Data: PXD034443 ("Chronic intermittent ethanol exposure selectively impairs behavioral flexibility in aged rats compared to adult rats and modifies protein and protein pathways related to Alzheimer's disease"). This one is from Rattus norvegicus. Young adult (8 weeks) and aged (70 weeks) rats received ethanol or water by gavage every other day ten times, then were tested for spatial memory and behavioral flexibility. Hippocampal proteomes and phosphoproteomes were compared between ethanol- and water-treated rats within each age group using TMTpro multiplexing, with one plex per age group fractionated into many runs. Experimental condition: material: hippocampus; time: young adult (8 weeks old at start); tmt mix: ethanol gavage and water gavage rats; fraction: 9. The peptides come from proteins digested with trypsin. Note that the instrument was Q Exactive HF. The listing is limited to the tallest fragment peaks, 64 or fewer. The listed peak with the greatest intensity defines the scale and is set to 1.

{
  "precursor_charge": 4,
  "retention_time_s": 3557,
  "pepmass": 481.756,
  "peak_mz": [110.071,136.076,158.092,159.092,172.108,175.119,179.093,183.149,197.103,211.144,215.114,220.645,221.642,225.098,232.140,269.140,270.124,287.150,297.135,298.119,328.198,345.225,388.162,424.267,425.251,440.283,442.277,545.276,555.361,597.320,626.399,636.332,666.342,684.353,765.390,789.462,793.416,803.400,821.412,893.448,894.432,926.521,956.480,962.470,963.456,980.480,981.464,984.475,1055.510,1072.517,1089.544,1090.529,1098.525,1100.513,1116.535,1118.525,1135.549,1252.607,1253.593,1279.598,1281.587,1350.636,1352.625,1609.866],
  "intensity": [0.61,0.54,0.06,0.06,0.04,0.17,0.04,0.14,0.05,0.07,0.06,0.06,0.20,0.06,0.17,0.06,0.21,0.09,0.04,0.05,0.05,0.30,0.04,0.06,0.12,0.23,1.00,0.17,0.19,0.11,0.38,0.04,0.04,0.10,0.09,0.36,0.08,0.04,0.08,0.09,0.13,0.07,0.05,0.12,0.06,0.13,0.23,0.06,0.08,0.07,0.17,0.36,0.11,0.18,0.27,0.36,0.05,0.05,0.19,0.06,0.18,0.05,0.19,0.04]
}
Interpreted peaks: y1 = 175.12 | y2 = 232.14 | y3 = 345.23 | y4 = 442.28 | y4++ = 221.64 | y5 = 555.36 | y6 = 626.40 | y7 = 789.46 | y8 = 926.52 | b6 = 1135.55 | y1-NH3 = 158.09 | y2-NH3 = 215.11 | y3-NH3 = 328.20 | y4-H2O = 424.27 | y4-NH3 = 425.25 | b3-NH3 = 765.39 | b4-H2O = 893.45 | b4-NH3 = 894.43 | b5-H2O = 980.48 | b5-NH3 = 981.46 | b6-NH3 = 1118.53 | b7-NH3 = 1281.59 | b8-NH3 = 1352.63 | internal LP-CO = 183.15 | internal SH-CO = 197.10 | internal LP = 211.14 | internal SH = 225.10 | internal SHY = 388.16 | H immonium = 110.07 | Y immonium = 136.08 | W immonium = 159.09
Candidates, best first:
1. [+304.2071]-QWYESHYALPLGR: secure, 99%
Modifications: a TMTpro tag on the N-terminus; Backbone bonds with an ion: 8 of 12; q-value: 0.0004; Order not shown by the fragments: Q1-S5